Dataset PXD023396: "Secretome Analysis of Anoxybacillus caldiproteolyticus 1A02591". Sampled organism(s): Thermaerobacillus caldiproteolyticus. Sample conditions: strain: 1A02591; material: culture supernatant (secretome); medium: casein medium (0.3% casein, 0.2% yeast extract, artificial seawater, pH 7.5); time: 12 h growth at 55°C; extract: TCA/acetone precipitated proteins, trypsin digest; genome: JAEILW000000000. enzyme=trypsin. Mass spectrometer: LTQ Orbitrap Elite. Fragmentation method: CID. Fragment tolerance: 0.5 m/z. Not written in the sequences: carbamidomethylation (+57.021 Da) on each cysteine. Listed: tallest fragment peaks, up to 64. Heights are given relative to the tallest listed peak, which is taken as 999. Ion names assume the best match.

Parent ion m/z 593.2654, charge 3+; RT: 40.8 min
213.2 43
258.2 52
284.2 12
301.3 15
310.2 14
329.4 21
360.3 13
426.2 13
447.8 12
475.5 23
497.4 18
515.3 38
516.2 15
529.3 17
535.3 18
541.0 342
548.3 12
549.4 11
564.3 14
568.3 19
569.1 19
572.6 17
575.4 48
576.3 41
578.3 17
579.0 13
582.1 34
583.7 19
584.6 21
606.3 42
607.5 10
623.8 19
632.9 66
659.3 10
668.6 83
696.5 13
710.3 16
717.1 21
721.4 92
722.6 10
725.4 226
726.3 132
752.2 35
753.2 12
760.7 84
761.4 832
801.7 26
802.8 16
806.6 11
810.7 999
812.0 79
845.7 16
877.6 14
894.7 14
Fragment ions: y4 at 475.5, y5 at 606.3, y6 at 721.4, y10^2+ at 632.9, y11^2+ at 668.6, y12^2+ at 725.4, y13^2+ at 760.7, y14^2+ at 810.7, y14^3+ at 541.0, b3 at 258.2, b4 at 329.4, y14-H2O^2+ at 801.7, y5 iso1 at 607.5
Peptide candidates:
- SAVANAEHNYDMDVNK, 99%
Modified residues: none
Precursor error: +0.4 ppm
Matched intensity: 54%
Protein: Large ribosomal subunit protein uL22 (rplV, A0A7W0C041)
Residues: 53-68
Neutral mass: 1776.774 Da
Residues the ladder does not order: S1-A2, E7-Y10, D13-K16